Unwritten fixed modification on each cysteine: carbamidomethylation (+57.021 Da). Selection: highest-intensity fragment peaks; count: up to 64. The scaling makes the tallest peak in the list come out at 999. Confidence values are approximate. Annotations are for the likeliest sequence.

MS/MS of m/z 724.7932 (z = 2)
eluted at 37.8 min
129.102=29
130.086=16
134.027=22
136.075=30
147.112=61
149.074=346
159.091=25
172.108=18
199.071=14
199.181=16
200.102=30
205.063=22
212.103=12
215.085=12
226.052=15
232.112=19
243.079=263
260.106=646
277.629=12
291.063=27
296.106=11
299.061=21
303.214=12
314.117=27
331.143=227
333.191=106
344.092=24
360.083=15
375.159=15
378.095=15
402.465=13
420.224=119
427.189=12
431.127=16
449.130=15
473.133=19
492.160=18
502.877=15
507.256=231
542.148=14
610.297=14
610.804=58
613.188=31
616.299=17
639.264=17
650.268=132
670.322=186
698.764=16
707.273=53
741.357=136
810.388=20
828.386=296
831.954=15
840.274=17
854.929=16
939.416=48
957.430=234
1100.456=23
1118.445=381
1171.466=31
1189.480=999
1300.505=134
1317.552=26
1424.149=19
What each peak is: 147.112 = y1 +K | 333.191 = y2 +W | 420.224 = y3 +S | 507.256 = y4 +S | 670.322 = y5 +Y | 741.357 = y6 +A | 828.386 = y7 +S | 957.430 = y8 +E | 260.106 = b2 +MQ | 331.143 = b3 +A | 129.102 = y1-H2O | 130.086 = y1-NH3 | 939.416 = y8-H2O | 1171.466 = y10-NH3 | 650.268 = y11-NH3²⁺ | 243.079 = b2-NH3 | 314.117 = b3-NH3 | 232.112 = a2 | 172.108 = int QA-CO | 200.102 = int QA | 136.075 = immonium Y | 159.091 = immonium W
Putative IDs:
1. MQACESAYSSWK via the M+1 peak	80%
2. MQ(deam)ACESAYSSWK	10%
Either deamidation, or the instrument picked a heavier isotope.
From protein: Proton-activated chloride channel (PACC1, Q9H813)
Species: Homo sapiens
Measured neutral mass: 1447.572 Da (M+1 peak)

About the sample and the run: The origin of the sample is Homo sapiens. The fragmentation method was HCD.